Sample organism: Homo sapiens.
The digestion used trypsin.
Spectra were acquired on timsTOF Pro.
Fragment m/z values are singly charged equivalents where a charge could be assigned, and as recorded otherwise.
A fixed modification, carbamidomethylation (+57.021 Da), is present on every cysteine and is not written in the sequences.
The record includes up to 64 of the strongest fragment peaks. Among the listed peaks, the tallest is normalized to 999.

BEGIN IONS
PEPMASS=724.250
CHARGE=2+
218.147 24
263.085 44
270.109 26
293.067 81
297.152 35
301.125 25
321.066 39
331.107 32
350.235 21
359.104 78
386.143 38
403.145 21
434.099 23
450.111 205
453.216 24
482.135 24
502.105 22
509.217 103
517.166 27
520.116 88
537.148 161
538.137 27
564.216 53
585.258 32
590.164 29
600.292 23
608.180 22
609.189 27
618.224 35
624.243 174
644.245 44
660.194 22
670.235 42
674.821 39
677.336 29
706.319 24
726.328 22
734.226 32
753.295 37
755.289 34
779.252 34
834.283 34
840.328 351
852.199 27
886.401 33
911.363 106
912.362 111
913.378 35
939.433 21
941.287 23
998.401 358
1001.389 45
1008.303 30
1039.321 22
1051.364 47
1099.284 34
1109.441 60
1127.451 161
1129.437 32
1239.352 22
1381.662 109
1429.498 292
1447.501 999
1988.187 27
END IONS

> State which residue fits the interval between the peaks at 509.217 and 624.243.
Taking the difference yields 115.026, in agreement with aspartate (D), residue mass 115.027.

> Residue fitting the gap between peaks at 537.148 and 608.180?
The gap amounts to 71.032; the matching residue is alanine (A) at residue mass 71.037.

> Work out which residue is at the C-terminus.
K (lysine).

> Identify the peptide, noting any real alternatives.
CCESASEDCMAK
Certainty: very high, 99%

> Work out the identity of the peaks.
1447.501,p
998.401,y9
840.328,y7
450.111,b3
624.243,y5
537.148,b4
1127.451,y10
912.362,y8 isotope
911.363,y8
509.217,y4
1109.441,y10-H2O
564.216,y10++
644.245,y11++
321.066,b2
753.295,y6
590.164,b5-H2O
218.147,y2
608.180,b5
403.145,int. ASED

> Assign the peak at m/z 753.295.
The ion observed at m/z 753.295 is y6. It represents the last 6 residues (EDCMAK), charge 1+.